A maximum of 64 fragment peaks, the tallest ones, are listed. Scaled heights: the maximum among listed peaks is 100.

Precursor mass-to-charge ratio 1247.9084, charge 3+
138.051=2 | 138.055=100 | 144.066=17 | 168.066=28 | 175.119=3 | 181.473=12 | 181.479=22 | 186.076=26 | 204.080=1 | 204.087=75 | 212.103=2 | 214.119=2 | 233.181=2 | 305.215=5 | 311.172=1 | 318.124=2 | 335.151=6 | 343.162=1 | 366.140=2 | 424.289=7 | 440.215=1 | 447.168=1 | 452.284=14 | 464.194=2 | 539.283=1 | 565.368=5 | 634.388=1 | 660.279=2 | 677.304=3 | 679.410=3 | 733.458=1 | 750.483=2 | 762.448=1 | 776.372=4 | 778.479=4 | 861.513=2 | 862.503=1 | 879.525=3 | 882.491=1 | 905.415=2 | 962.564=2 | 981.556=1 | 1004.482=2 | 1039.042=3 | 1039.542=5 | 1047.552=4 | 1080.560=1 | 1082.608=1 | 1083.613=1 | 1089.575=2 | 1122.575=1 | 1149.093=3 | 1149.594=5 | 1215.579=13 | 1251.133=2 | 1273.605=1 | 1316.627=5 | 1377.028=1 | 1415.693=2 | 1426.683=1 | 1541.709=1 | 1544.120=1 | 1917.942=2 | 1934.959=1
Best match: [+304.2071]-FLNVTPNVEVNVEC[+57.0215]R plus an N-glycan near 1648 Da; its composition is open
Certainty: fairly confident
Labelled peaks:
138.06 → ox HexNAc fragment
204.09 → ox HexNAc
168.07 → ox HexNAc-2H2O
186.08 → ox HexNAc-H2O
144.07 → ox HexNAc fragment
452.28 → b1
1215.58 → y10
424.29 → a1
335.15 → y2
305.22 → intact tag
565.37 → b2
1149.59 → Y1++ isotope
1316.63 → y11
776.37 → y6
778.48 → b4
1047.55 → Y0++
679.41 → b3
677.30 → y5
175.12 → y1
1149.09 → Y1++
879.53 → b5
660.28 → y5-NH3
366.14 → ox HexHexNAc
1415.69 → y12
464.19 → y3
1004.48 → y8
212.10 → internal PN
905.42 → y7
214.12 → internal NV
318.12 → y2-NH3
750.48 → a4
861.51 → b5-H2O
440.22 → internal PNVE
862.50 → b5-NH3
343.16 → internal NVE
539.28 → internal PNVEV
311.17 → internal PNV
447.17 → y3-NH3

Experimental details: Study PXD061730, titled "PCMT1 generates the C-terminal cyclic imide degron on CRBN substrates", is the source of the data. Organisms in this study: Homo sapiens and Mus musculus. Conditions of this sample: run type: fraction series; material: hippocampus; tmt channels: wild type and Crbn knockout mice (4 each); fraction: 10. Protease: trypsin. These are HCD spectra acquired on Orbitrap Eclipse.